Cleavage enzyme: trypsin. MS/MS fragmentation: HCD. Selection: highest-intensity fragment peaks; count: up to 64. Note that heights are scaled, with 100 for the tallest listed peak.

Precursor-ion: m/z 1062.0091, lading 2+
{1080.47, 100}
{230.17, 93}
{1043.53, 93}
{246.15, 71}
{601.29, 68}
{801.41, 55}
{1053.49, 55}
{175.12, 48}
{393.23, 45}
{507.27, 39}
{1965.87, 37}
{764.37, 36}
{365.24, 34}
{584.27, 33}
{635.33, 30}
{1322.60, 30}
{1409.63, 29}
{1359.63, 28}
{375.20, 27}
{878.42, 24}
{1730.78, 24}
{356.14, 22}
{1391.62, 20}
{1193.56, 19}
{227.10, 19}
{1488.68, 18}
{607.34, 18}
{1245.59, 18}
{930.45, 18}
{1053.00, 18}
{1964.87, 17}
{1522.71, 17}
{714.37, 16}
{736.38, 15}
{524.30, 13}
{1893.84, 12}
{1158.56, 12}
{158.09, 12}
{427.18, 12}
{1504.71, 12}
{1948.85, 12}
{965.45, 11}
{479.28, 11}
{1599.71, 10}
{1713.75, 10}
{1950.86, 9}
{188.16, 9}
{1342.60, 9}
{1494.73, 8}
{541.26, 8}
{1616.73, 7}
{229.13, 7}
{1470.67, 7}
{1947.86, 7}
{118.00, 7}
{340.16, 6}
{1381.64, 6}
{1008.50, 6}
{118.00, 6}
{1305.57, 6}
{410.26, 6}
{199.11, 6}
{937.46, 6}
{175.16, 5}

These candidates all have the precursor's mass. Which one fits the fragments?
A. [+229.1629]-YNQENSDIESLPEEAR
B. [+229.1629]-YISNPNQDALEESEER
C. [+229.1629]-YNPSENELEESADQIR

The answer is A.

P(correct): 0.99
Fragment ions: b(7) at 1080.47 | cleaved tag at 230.17 | y(9) at 1043.53 | y(2) at 246.15 | y(5) at 601.29 | y(7) at 801.41 | prec-NH3²⁺ at 1053.49 | y(1) at 175.12 | b(1) at 393.23 | b(2) at 507.27 | b(4) at 764.37 | a(1) at 365.24 | y(5)-NH3 at 584.27 | b(3) at 635.33 | b(9) at 1322.60 | b(10) at 1409.63 | y(12) at 1359.63 | y(3) at 375.20 | b(5) at 878.42 | y(15) at 1730.78 | internal PEE at 356.14 | b(10)-H2O at 1391.62 | b(8) at 1193.56 | internal PE at 227.10 | y(13) at 1488.68 | a(3) at 607.34 | y(11) at 1245.59 | y(8) at 930.45 | prec-H2O²⁺ at 1053.00 | b(11) at 1522.71 | y(6) at 714.37 | a(4) at 736.38 | y(10) at 1158.56 | y(1)-NH3 at 158.09 | internal PEEA at 427.18 | b(11)-H2O at 1504.71 | b(6) at 965.45 | a(2) at 479.28 | y(14)-NH3 at 1599.71 | y(15)-NH3 at 1713.75 | y(12)-NH3 at 1342.60 | a(11) at 1494.73 | y(14) at 1616.73 | y(2)-NH3 at 229.13 | y(13)-H2O at 1470.67 | a(10) at 1381.64 | b(9)-NH3 at 1305.57 | internal PE-CO at 199.11 | a(6) at 937.46